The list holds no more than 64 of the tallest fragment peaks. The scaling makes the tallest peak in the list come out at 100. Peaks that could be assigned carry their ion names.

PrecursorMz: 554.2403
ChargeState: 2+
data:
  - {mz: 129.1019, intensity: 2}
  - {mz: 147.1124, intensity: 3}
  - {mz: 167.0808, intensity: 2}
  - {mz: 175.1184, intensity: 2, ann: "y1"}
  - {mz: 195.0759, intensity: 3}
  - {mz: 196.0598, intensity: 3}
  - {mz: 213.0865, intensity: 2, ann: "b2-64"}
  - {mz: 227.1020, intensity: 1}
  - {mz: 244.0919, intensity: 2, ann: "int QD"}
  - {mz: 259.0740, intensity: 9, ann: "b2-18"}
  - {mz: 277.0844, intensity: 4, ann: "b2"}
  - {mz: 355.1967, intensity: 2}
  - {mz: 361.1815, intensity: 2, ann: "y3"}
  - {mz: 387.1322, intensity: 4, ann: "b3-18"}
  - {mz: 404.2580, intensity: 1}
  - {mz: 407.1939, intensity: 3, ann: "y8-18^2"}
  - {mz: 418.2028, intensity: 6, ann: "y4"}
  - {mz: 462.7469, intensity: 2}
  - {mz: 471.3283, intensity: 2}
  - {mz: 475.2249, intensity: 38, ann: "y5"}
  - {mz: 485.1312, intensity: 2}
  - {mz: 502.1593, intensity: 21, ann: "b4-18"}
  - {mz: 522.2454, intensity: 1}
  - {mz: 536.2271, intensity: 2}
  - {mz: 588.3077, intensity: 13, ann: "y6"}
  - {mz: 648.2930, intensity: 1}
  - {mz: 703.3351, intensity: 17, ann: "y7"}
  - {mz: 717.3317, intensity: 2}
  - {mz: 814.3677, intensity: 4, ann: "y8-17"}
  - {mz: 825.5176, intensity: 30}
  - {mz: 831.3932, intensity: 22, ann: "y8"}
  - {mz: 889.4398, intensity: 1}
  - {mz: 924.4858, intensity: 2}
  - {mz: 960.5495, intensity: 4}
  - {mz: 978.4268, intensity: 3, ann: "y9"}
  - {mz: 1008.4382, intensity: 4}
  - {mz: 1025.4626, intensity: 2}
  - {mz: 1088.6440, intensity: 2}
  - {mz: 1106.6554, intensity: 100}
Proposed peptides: {"EM[Oxidation]QDLGGGER": "high, 99%"}
Mods: oxidation on M2 | Chemical formula: C42H70N14O19S | Calculated monoisotopic mass: 1106.4662 Da | Mass error: -0.2 ppm | Backbone bonds with an ion: 8 of 9 | Order taken from the database: G8-E9

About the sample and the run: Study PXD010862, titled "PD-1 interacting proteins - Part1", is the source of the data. Sample organism: Mus musculus. Experimental condition: material: CD4+ effector T cells; extract: Strep-Tactin affinity purification of PD-1 complexes. Enzyme: trypsin. Spectrometer: Orbitrap Fusion Lumos. Fragment m/z values are singly charged equivalents where a charge could be assigned, and as recorded otherwise.